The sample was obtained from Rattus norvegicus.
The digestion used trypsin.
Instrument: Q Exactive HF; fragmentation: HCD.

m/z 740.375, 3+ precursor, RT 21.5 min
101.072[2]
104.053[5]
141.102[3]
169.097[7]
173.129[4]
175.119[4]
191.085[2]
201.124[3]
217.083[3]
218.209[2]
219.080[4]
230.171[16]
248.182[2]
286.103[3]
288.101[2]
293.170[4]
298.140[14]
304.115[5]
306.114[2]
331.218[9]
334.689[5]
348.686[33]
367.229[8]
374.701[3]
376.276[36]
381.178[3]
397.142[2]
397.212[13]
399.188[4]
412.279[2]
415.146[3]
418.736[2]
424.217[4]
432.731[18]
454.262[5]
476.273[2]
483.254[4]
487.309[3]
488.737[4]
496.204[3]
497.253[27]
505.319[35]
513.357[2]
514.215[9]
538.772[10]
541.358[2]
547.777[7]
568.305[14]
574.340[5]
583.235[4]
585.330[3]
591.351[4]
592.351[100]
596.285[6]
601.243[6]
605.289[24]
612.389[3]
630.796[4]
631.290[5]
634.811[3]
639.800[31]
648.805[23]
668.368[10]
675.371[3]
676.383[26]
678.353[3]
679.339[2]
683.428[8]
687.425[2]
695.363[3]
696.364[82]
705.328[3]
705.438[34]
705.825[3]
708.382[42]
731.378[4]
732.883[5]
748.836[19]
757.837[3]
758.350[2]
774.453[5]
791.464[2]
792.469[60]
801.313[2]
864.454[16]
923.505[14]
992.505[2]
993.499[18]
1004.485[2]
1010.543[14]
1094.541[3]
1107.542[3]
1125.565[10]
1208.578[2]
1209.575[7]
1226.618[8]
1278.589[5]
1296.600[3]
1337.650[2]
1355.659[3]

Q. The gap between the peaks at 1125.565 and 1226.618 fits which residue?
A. A gap of 101.053 fits threonine (T), residue mass 101.048.

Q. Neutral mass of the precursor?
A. 2218.103 Da [(m/z − 1.00728) × 3].

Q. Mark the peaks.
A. 376.276 y1; 505.319 y2; 592.351 y3; 705.438 y4; 792.469 y5; 923.505 y6; 1010.543 y7; 1125.565 y8; 1226.618 y9; 1355.659 y10; 367.229 b1; 454.262 b2; 568.305 b3; 696.364 b4; 348.686 b4²⁺; 397.212 b5²⁺; 864.454 b6; 432.731 b6²⁺; 993.499 b7; 497.253 b7²⁺; 1094.541 b8; 547.777 b8²⁺; 1209.575 b9; 605.289 b9²⁺; 1296.600 b10; 648.805 b10²⁺; 757.837 b12²⁺; 487.309 y2-H2O; 574.340 y3-H2O; 687.425 y4-H2O; 774.453 y5-H2O; 1337.650 y10-H2O; 678.353 b4-H2O; 679.339 b4-NH3; 424.217 b6-NH3²⁺; 488.737 b7-NH3²⁺; 538.772 b8-H2O²⁺; 596.285 b9-H2O²⁺; 1278.589 b10-H2O; 639.800 b10-H2O²⁺; 748.836 b12-H2O²⁺; 668.368 a4; 141.102 PA-CO internal; 169.097 PA internal; 173.129 SL-CO internal; 191.085 SM-CO internal; 201.124 SL internal; 217.083 TD internal; 219.080 SM internal; 286.103 TDS-H2O internal; 288.101 SMS-H2O internal; 298.140 PAE internal; 304.115 TDS internal; 306.114 SMS internal; 399.188 PAET internal; 514.215 PAETD internal; 601.243 PAETDS internal; 101.072 imm(Q); 104.053 imm(M); 230.171 cleaved tag

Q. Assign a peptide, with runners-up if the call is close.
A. [TMT6plex]-HSNQPAETDSMSLSEK[TMT6plex]
Assignment confidence: 99%

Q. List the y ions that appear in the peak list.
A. y1, y2, y3, y4, y5, y6, y7, y8, y9 and y10.

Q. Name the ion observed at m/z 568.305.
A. m/z 568.305, ion b3, the first 3 residues (HSN), charge 1+.